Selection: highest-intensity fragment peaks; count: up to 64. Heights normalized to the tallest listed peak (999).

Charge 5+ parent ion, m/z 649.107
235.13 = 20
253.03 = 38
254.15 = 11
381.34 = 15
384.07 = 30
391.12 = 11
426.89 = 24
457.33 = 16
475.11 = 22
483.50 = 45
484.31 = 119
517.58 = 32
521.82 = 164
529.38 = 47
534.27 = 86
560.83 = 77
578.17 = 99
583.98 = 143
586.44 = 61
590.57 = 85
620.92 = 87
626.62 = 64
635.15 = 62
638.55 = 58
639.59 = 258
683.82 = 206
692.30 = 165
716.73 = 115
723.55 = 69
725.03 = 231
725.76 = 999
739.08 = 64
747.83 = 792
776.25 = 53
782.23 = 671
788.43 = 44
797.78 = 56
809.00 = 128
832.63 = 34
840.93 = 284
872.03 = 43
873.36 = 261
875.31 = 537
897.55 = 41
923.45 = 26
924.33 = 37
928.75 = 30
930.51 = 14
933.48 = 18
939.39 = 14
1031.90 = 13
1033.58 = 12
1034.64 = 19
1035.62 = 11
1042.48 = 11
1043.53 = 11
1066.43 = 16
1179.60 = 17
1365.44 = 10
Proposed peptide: DHMVTMHDVLDAQWLYDNHK[Label:2H(4)]DESYLR[Label:13C(6)]
P(correct): 99%
Mods: a SILAC label on K20 and a heavy SILAC label on R26; Chemical formula: C135[13C]6H203[2H]4N39O45S2; Intensity explained: 55%; Protein match: H/ACA ribonucleoprotein complex subunit DKC1 (DKC1, O60832); Residues: 258-283
Peaks accounted for: 253.03 [b_2], 384.07 [b_3], 426.89 [b_7++], 484.31 [b_8++], 529.38 [y_8++], 560.83 [b_14+++], 583.98 [y_13+++ or b_5], 586.44 [y_9++], 590.57 [b_10++], 626.62 [y_14+++], 725.76 [y_11++], 747.83 [b_13++], 782.23 [y_12++], 788.43 [y_6], 875.31 [y_13++]

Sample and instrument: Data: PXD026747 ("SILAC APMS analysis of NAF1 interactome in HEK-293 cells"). The sample under study is from Homo sapiens. SILAC (light/medium/heavy) GFP-Trap IP, SDS-PAGE, ten gel slices, in-gel trypsin digestion, nanoLC on LTQ Orbitrap Elite, CID in ion trap. The sample: strain: Flp-In T-REx 293; material: cells; time: 3 h induction. Protease used: trypsin. Data were collected on LTQ Orbitrap Elite. Fragment tolerance: 0.5 m/z.